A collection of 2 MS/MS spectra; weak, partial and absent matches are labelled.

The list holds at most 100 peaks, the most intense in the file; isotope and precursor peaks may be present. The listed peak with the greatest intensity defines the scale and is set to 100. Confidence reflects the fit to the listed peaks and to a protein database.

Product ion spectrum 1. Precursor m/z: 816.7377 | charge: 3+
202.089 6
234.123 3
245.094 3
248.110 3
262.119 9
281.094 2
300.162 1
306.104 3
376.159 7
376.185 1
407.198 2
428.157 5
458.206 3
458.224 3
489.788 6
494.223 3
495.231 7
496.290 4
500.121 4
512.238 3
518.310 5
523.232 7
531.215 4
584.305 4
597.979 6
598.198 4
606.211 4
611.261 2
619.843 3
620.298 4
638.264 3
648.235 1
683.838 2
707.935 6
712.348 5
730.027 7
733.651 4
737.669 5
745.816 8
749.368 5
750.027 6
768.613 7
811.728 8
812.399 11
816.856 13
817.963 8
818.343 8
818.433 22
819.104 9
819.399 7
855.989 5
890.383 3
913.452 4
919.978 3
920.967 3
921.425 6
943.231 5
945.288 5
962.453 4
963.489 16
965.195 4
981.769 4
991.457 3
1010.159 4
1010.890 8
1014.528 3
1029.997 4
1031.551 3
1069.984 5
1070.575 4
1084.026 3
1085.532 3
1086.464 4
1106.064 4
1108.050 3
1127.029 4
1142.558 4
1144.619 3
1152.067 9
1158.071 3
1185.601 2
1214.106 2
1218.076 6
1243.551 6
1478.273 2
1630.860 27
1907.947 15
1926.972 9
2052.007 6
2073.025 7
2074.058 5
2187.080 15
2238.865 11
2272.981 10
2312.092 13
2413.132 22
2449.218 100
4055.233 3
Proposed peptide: FNNFSLN[Deamidated]LNTNHGHILVDYSK (70%) or FNNFSLNLN[Deamidated]TNHGHILVDYSK (10%) or FNNFSLNLNTN[Deamidated]HGHILVDYSK (10%)
Same sequence; the site is what is uncertain.
Precursor neutral mass: 2447.191 Da
What each peak is for the leading candidate:
a2: 234.123
b2-NH3: 245.094
y4-NH3^2+: 248.110
b2: 262.119
b3: 376.159
y4-H2O: 494.223
a4: 495.231
y4: 512.238
b4: 523.232
y12-NH3^2+: 683.838
y13^2+: 749.368
y16^2+: 919.978
y17^2+: 963.489
y9-NH3: 1014.528
y9: 1031.551
y19-NH3^2+: 1085.532
b19^2+: 1108.050
b20-H2O^2+: 1142.558
y17-H2O: 1907.947
b18: 2052.007
y18: 2073.025
y19: 2187.080

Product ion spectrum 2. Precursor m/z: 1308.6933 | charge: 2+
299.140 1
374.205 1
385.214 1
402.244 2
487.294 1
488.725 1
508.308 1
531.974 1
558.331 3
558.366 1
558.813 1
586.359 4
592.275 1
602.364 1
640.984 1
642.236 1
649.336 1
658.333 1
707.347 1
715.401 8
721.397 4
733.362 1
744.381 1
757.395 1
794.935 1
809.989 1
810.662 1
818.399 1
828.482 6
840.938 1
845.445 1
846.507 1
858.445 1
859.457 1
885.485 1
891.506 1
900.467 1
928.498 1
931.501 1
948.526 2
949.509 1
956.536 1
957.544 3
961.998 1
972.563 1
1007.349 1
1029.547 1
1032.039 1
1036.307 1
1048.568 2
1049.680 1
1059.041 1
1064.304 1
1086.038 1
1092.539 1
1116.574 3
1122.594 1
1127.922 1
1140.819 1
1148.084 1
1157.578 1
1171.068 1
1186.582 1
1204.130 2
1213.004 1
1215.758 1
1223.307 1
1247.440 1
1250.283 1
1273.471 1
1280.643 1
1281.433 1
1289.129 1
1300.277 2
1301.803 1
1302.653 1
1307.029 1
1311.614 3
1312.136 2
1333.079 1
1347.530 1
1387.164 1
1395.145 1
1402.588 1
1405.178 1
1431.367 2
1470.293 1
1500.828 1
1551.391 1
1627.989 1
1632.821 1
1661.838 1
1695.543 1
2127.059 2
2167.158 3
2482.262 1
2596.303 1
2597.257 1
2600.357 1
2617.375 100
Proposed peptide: PIYLVEIQC[Carbamidomethyl]PEQVVGGIYGVLNR (90%)
PTMs: carbamidomethylation on C9 | Precursor error: -2.3 ppm | Intensity explained: 19% | Bond coverage: 12 of 22 | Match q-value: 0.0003 | Taxon: Mus musculus | Precursor neutral mass: 2615.372 Da | Termini: one end was not made by the enzyme
What each peak is:
b3: 374.205
y3-NH3: 385.214
y3: 402.244
b4: 487.294
y5: 558.331
a5: 558.366
b5: 586.359
b6: 715.401
y6: 721.397
b7: 828.482
y8: 891.506
y9-NH3: 931.501
y9: 948.526
b8: 956.536
b9: 1116.574
y14: 1500.828

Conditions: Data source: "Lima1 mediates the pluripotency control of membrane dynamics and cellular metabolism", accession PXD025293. organism=Mus musculus. The study examines the role of Lima1 in mouse embryos and pluripotent stem cells, including its control by the naive pluripotency circuit and its function in membrane blebbing and mitochondrial energetics. This proteomics dataset identifies potential Lima1 interactors by proximity-dependent biotinylation followed by enrichment of biotinylated peptides. Proteolytic enzyme: trypsin. These spectra were measured on timsTOF Pro. These are deconvoluted peaks, so an ion of higher charge, the precursor included, can appear at its 1+ m/z.